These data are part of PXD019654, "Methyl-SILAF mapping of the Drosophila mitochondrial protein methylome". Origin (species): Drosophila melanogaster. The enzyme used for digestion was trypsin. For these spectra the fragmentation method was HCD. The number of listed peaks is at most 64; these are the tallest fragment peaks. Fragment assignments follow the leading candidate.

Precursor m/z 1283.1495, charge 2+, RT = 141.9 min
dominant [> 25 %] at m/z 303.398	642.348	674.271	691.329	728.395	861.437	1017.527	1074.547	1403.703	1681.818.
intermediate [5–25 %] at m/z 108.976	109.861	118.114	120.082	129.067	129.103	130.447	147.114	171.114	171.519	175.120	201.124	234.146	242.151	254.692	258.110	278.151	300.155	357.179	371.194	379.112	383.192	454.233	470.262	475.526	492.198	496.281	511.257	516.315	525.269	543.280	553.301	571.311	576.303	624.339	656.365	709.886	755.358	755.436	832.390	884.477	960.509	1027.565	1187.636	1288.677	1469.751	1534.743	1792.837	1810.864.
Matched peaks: 147.114 is y1 +K | 234.146 is y2 +S | 576.303 is y5 +NEV | 691.329 is y6 +D | 861.437 is y8 +GI | 960.509 is y9 +V | 1017.527 is y10 +G | 1074.547 is y11 +G | 1187.636 is y12 +I | 1288.677 is y13 +T | 1403.703 is y14 +D | 1534.743 is y15 +M | 1681.818 is y16 +F | 1810.864 is y17 +E | 171.114 is b2 +LG | 242.151 is b3 +A | 371.194 is b4 +E | 470.262 is b5 +V | 571.311 is b6 +T | 642.348 is b7 +A | 755.436 is b8 +I | 884.477 is b9 +E | 129.103 is y1-H2O | 1792.837 is y17-H2O | 553.301 is b6-H2O | 624.339 is b7-H2O | 129.067 is internal GA | 201.124 is internal VT | 258.110 is internal GAE | 300.155 is internal AEV | 357.179 is internal GAEV | 120.082 is imm F
Candidates:
1) LGAEVTAIEFMDTIGGVGIDNEVSK: 99%
Elemental formula: C111H181N27O40S
Calculated monoisotopic mass: 2564.2680 Da
Precursor error: +6.4 ppm
Taxon: Drosophila melanogaster
Precursor neutral mass: 2564.284 Da
Residues whose order the peaks leave open: L1-G2, G18-I19, N21-V23